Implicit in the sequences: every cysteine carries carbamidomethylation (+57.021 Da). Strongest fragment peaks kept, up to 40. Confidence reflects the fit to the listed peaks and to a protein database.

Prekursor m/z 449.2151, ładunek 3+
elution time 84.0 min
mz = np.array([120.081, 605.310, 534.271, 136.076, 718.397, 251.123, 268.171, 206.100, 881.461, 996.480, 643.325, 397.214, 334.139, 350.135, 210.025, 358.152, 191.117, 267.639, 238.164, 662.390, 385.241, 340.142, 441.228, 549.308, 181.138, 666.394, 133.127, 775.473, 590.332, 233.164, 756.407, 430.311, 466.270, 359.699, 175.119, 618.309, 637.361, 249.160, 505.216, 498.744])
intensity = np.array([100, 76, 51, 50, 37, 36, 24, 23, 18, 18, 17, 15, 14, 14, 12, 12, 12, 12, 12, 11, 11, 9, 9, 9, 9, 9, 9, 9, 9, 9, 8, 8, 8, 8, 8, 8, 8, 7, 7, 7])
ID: MFADYLAHESR[+6.0201]
Confidence: 99%
Monoisotopic mass: 1344.6228 Da | Mass error: +0.5 ppm | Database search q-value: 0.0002 | From protein: Coatomer subunit epsilon (COPE, O14579) | Location: 86-96 | Organism: Homo sapiens | Neutral mass: 1344.623 Da | Residues the ladder does not order: M1-A3
Annotated peaks: {"immonium F": 120.08, "y5": 605.31, "y4": 534.27, "immonium Y": 136.08, "y6": 718.40, "a2": 251.12, "y2": 268.17, "y7": 881.46, "y8": 996.48, "y3": 397.21, "int. FAD": 334.14, "int. ADY": 350.14, "y4 2+": 267.64, "y7 2+": 441.23, "y1": 181.14, "y6 2+": 359.70, "y8 2+": 498.74}

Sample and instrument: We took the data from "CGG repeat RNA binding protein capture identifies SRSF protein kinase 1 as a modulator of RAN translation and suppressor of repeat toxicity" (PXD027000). The sample was sourced from Homo sapiens. Sample details: strain: HEK293T; material: cells; extract: FLAG pull-down of PP7-tagged RNA. Proteins were proteolysed with trypsin. MS2 spectra: HCD, acquired on Orbitrap Fusion.